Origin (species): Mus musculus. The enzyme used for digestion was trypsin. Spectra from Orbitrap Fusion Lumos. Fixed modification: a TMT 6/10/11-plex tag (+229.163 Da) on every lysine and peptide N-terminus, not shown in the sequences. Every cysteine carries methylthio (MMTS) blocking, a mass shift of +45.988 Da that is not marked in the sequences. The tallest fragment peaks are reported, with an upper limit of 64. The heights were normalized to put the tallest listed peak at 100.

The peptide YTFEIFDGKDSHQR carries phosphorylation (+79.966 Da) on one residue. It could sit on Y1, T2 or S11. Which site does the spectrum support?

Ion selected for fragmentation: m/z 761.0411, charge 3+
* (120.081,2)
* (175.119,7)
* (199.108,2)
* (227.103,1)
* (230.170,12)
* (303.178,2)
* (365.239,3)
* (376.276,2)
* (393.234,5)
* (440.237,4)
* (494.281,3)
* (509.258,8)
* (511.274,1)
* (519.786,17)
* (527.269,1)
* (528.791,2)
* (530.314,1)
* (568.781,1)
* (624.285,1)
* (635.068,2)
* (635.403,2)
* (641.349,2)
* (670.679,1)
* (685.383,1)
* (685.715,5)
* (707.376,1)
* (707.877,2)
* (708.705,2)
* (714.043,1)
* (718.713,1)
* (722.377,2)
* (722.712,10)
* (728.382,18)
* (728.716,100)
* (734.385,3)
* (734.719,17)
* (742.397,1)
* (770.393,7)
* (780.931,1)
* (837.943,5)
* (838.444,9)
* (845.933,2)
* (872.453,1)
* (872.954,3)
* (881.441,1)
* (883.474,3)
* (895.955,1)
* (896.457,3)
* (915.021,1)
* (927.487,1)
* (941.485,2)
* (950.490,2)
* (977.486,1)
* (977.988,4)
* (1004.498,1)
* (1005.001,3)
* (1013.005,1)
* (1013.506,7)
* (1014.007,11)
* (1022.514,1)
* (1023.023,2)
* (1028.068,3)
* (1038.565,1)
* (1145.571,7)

S11 fits b4 at 770.393, b10²⁺ at 837.943 and b7 at 1145.571; the alternative, T2, fails to. The assignment to S11 agrees with b1 at 393.234, b4 at 770.393 and b7 at 1145.571, while the assignment to Y1 does not. The modification is placed on S11, which gives YTFEIFDGKDS[Phospho]HQR.

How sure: very strong
Fragment assignments: immonium F at 120.08, y1 at 175.12, whole tag at 230.17, y2 at 303.18, a1 at 365.24, b1 at 393.23, y3 at 440.24, b2 at 494.28, y4-H3PO4 at 509.26, y7-H3PO4²⁺ at 519.79, internal DGK at 530.31, y5-H3PO4 at 624.29, b3 at 641.35, y10-H3PO4²⁺ at 707.38, y10-H3PO4²⁺+i at 707.88, precursor-H3PO4³⁺ at 728.38, a4 at 742.40, b4 at 770.39, b10²⁺ at 837.94, b10²⁺+i at 838.44, b11-H3PO4²⁺ at 872.45, b5 at 883.47, y13-H3PO4²⁺ at 895.96, y7-H3PO4 at 1038.57, b7 at 1145.57